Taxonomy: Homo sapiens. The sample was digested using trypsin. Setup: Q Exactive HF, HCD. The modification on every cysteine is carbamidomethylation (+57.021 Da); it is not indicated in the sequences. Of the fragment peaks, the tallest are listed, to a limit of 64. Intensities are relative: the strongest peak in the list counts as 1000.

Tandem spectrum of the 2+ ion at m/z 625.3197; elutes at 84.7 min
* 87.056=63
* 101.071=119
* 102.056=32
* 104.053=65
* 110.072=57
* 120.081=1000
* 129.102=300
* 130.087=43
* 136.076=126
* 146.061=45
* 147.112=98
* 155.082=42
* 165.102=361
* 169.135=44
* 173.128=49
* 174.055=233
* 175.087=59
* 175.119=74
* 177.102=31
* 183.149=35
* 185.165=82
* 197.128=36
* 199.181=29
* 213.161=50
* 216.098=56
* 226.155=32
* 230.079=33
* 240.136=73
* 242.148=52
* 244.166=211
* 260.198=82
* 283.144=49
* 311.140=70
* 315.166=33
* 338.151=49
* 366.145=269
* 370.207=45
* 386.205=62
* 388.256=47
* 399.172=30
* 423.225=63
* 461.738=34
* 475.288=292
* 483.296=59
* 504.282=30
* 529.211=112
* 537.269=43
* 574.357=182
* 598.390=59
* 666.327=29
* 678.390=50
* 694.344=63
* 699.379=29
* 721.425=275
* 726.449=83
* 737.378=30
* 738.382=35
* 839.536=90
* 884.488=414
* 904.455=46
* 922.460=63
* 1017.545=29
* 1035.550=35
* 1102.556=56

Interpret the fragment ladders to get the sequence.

For the precursor at m/z 625.3197 in charge state 2+, the neutral mass is 1248.625 Da.

From the C-terminus, the y series, with water plus one proton (19.018) as its origin:
y1 147.112: +128.094 = K
y2 260.198: +113.086 = L/I
y3 388.256: +128.058 = Q
y4 475.288: +87.032 = S
y5 574.357: +99.069 = V
y6 721.425: +147.068 = F
y7 884.488: +163.063 = Y
y 1102.556: +218.068 = maybe A + M(+15.99), or M + S; order not shown
The whole peptide (MH+) lies 147.08 above the last y ion, matching F

Start at 1.007 (a proton) and follow the b series from the N-terminus:
b 366.145: +365.138 = an open gap
b 529.211: +163.066 = Y

Reading, N- to C-terminus: F[gap 218.068]YFVSQLK (unresolved stretches are given as masses). L stands for leucine or isoleucine, which have the same mass.

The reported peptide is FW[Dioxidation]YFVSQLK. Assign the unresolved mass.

218.068 Da is W[Dioxidation], whose residues add up to 218.069.
Total: 1248.618 Da calculated, 1248.625 Da from the precursor.

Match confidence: 90%
Labelled peaks: immonium F (120.08), y7 (884.49), y1-H2O (129.10), y4 (475.29), y6 (721.43), b2 (366.15), y5 (574.36), immonium Y (136.08), immonium Q (101.07), b3 (529.21), y1 (147.11), y2 (260.20), int. YF (311.14), int. SQ (216.10), y8 (1102.56), int. QL (242.15), int. YF-CO (283.14), a2 (338.15), y3 (388.26), y1-NH3 (130.09), int. VSQ (315.17)